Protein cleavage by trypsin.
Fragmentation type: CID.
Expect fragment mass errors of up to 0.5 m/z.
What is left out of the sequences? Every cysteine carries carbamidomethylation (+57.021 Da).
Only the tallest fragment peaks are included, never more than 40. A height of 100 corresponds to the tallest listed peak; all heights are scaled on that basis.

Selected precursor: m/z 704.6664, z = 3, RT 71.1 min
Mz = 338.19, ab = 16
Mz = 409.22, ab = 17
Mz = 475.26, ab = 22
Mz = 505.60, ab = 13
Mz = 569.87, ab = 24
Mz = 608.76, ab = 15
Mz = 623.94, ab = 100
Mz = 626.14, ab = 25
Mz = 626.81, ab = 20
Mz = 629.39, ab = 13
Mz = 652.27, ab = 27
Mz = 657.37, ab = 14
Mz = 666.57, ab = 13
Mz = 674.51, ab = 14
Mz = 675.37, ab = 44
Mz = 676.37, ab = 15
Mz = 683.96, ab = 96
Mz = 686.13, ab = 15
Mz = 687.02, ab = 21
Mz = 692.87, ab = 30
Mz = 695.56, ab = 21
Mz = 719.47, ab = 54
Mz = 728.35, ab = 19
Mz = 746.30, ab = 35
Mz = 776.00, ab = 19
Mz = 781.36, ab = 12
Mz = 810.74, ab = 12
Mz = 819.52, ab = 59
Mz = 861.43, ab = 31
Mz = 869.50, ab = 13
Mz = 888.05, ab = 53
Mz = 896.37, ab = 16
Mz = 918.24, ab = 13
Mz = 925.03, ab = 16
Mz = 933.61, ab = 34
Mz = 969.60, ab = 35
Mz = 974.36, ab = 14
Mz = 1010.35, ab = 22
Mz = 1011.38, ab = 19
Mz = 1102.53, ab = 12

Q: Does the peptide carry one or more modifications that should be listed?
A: No modification to report.

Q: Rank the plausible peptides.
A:
- VFEVSLADLQNDEDQAYR 99%

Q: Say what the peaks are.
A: 338.19 = y(2), 409.22 = y(3), 652.27 = y(5), 781.36 = y(6), 896.37 = y(7), 1010.35 = y(8), 569.87 = y(9)^2, 626.14 = y(10)^2, 683.96 = y(11)^2, 719.47 = y(12)^2, 776.00 = y(13)^2, 819.52 = y(14)^2, 933.61 = y(16)^2, 475.26 = b(4), 675.37 = b(6), 746.30 = b(7), 861.43 = b(8), 1102.53 = b(10), 608.76 = b(11)^2, 666.57 = b(12)^2, 888.05 = b(16)^2, 969.60 = b(17)^2, 728.35 = b(7)-H2O, 657.37 = b(6)-H2O or b(12)-H2O^2, 676.37 = b(6)+i

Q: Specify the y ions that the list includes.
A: y2, y3, y5, y6, y7, y8, y9, y10, y11, y12, y13, y14 and y16.

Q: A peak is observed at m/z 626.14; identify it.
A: m/z 626.14, ion y(10)^2, the last 10 residues (LQNDEDQAYR), charge 2+.

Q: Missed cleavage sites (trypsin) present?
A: Zero.